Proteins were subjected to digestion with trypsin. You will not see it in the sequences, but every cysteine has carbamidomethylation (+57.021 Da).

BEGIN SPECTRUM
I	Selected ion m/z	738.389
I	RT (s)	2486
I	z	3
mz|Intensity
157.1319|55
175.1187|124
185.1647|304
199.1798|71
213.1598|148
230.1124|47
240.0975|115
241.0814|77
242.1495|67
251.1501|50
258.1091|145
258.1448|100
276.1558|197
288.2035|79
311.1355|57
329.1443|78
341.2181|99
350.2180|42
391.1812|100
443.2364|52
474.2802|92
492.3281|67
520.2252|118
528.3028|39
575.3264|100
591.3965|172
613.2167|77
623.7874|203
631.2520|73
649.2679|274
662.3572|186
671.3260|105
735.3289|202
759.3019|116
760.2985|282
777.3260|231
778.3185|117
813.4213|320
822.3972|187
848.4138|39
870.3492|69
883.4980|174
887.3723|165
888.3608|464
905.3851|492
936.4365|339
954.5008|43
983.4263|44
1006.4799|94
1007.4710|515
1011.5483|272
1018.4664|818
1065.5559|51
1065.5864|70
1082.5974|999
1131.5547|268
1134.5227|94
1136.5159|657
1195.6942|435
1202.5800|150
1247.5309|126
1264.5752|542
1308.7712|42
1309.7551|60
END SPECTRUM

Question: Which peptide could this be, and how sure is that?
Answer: KILHVYEQALLQQEEDEK [99%]

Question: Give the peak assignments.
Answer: 276.1558 y2 +EK; 391.1812 y3 +D; 520.2252 y4 +E; 649.2679 y5 +E; 777.3260 y6 +Q; 905.3851 y7 +Q; 1018.4664 y8 +L; 1131.5547 y9 +L; 1202.5800 y10 +A; 492.3281 b4; 591.3965 b5 +V; 883.4980 b7 +YE; 1082.5974 b9 +QA; 1195.6942 b10 +L; 1308.7712 b11 +L; 258.1448 y2-H2O; 631.2520 y5-H2O; 760.2985 y6-NH3; 887.3723 y7-H2O; 888.3608 y7-NH3; 230.1124 internal-EQ-CO; 240.0975 internal-EQ-H2O; 242.1495 internal-LQ; 251.1501 internal-LH; 258.1091 internal-EQ; 311.1355 internal-EQA-H2O; 329.1443 internal-EQA; 350.2180 internal-LHV

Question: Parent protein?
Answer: Maf-like protein (SMACR_02861, A0A8S8ZX43), residues 101 to 118.

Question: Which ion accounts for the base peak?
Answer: m/z: 1082.5974 | Ion: b9 | Description: the first 9 residues (KILHVYEQA), charge 1+

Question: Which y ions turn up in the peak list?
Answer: y2, y3, y4, y5, y6, y7, y8, y9 and y10.

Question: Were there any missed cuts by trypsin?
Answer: No cut occurred after K1, so the count is 1.